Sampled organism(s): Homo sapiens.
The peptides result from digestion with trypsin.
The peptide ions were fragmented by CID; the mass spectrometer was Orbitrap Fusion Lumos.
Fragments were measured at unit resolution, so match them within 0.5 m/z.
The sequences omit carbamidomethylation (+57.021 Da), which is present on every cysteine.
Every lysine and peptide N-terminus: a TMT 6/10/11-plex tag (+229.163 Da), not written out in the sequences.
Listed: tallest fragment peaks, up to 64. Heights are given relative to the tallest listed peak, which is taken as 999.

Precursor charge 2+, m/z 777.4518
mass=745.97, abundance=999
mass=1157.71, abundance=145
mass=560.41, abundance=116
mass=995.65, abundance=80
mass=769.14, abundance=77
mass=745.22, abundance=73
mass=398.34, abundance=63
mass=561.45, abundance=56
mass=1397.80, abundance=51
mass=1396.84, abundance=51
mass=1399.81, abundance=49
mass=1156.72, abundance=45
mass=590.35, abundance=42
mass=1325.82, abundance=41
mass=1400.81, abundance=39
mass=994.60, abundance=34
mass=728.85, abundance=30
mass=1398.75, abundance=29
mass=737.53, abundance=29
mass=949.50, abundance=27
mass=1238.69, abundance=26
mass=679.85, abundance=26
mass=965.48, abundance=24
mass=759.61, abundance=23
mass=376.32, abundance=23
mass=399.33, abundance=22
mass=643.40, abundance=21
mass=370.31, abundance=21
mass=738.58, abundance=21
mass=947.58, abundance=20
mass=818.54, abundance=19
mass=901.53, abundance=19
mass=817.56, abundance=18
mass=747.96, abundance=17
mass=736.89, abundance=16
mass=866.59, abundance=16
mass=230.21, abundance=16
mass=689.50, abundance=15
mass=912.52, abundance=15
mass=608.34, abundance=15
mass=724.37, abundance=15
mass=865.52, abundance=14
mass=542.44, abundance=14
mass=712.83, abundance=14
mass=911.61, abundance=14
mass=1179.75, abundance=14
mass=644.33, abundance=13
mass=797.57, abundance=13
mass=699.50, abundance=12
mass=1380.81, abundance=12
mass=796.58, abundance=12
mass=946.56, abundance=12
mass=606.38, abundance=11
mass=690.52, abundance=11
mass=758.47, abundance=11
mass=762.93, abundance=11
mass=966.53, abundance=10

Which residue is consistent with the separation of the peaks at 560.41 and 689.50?
Gap: 129.09 | Match: glutamate (E) | Residue mass: 129.04

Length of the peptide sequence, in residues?
10 amino acid residues.

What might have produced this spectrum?
1) PAPIEQEPSK, probability 0.99

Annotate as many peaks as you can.
370.31 a_2 | 376.32 y_1 | 398.34 b_2 | 399.33 b_2 iso1 | 560.41 y_3 | 561.45 y_3 iso1 | 590.35 b_4-H2O | 689.50 y_4 | 737.53 b_5 | 865.52 b_6 | 994.60 b_7 | 1156.72 y_8

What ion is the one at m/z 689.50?
The signal at m/z 689.50 is annotated y_4: the last 4 residues (EPSK), charge 1+.

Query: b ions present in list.
b2, b5, b6 and b7.

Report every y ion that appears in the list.
y1, y3, y4 and y8.